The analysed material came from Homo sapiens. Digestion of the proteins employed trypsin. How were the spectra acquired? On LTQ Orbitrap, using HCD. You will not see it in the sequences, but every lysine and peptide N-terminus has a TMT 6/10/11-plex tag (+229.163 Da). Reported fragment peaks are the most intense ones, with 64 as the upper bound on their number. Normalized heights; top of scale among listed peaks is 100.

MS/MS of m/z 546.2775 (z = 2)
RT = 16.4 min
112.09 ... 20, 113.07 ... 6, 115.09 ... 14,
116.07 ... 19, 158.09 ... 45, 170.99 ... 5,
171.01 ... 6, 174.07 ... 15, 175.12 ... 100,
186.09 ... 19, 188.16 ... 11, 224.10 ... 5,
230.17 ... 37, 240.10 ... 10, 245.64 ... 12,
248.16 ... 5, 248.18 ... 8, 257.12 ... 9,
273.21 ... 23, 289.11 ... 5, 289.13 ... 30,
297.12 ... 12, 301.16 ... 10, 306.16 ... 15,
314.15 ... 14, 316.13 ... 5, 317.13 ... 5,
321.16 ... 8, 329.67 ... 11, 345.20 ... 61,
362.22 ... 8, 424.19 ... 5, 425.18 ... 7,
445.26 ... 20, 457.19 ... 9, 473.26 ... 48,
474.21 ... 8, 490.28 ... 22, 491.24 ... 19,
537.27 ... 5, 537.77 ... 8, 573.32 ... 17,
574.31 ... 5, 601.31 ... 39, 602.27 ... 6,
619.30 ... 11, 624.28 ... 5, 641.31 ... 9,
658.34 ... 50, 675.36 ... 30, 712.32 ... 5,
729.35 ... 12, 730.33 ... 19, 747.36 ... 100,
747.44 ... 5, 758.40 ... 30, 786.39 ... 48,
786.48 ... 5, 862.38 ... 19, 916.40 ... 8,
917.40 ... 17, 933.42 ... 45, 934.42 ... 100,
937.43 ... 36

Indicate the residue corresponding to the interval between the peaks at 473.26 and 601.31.
A difference of 128.05 is observed; it matches glutamine (Q), residue mass 128.06.

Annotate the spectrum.
175.12 -> y1 +R, 306.16 -> y2 +M, 491.24 -> y4 +GQ, 619.30 -> y5 +Q, 747.36 -> y6 +Q, 345.20 -> b1 +D, 473.26 -> b2 +Q, 601.31 -> b3 +Q, 658.34 -> b4 +G, 786.39 -> b5 +Q, 158.09 -> y1-NH3, 289.13 -> y2-NH3, 474.21 -> y4-NH3, 602.27 -> y5-NH3, 730.33 -> y6-NH3, 641.31 -> b4-NH3, 445.26 -> a2, 573.32 -> a3, 758.40 -> a5, 537.27 -> p-H2O++, 537.77 -> p-NH3++, 186.09 -> int QG, 257.12 -> int QQ, 314.15 -> int QQG, 317.13 -> int GQM, 112.09 -> Imm-R-NH3, 230.17 -> cleaved tag

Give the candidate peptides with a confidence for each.
- DQQGQMR	99%